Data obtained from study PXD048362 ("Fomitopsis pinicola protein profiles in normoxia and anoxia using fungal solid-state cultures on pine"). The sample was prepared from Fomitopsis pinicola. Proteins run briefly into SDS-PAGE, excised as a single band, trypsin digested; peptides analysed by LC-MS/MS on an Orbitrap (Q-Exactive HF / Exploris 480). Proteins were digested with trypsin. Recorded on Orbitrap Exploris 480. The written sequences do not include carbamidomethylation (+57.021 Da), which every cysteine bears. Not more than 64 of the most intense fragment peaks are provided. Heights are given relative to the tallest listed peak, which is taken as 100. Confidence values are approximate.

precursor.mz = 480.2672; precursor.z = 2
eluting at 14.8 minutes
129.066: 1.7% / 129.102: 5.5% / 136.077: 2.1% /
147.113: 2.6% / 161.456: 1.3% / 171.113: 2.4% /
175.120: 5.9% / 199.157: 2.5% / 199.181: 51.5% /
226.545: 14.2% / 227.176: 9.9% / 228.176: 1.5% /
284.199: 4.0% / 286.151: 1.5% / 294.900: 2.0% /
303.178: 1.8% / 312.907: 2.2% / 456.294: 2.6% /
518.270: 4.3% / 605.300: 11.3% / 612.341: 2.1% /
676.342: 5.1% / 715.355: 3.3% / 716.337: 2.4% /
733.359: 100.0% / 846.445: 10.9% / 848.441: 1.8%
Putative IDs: {"IIGASSQAGR": "99%"}
Modifications: none | Elemental formula: C39H70N14O14 | Calculated mass: 958.5196 Da | Protein match: NAD-binding protein (FOMPIDRAFT_86503, S8FEM8) | Location: 140-149
Fragment annotation: 129.066 [int GA], 171.113 [int IG], 175.120 [y1+], 199.181 [a2+], 227.176 [b2+], 284.199 [b3+], 286.151 [y3-NH3+], 303.178 [y3+], 518.270 [y5+], 605.300 [y6+], 676.342 [y7+], 715.355 [y8-H2O+], 716.337 [y8-NH3+], 733.359 [y8+], 846.445 [y9+]